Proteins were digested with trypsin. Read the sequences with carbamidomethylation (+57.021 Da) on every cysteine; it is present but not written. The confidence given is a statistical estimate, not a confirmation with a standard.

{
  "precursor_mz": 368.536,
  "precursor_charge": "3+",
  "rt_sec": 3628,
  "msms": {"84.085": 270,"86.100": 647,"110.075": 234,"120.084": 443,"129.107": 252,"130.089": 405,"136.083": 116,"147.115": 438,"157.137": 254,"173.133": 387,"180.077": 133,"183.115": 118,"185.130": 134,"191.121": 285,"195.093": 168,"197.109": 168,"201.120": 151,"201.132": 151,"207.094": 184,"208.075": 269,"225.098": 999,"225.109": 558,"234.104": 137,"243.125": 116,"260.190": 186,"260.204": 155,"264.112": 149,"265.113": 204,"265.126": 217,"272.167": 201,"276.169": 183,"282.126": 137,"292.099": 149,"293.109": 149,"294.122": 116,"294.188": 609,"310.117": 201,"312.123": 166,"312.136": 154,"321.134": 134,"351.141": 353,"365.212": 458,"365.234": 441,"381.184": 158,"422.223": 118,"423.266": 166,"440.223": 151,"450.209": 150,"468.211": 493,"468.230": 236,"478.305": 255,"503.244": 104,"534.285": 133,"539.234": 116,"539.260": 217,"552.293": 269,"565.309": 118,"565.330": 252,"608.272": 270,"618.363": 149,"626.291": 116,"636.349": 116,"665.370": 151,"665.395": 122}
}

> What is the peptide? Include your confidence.
SHSGVASIAFK
Match probability: 99%
Alternatives: nothing close

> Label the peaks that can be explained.
ion	m/z
imm. F	120.084
y1	147.115
y3++	183.115
b2	225.098
b3-H2O	294.122
b3	312.136
b4-H2O	351.141
y3	365.212
b5-H2O	450.209
b5	468.211
y4	478.305
b6	539.260
y5	565.330
b7-H2O	608.272
y6-H2O	618.363
b7	626.291

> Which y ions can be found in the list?
y1, y3, y4 and y5.

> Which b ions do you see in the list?
b2, b3, b5, b6 and b7.

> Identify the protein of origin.
Aspartokinase (lysC, O25827, Helicobacter pylori), residues 352 to 362.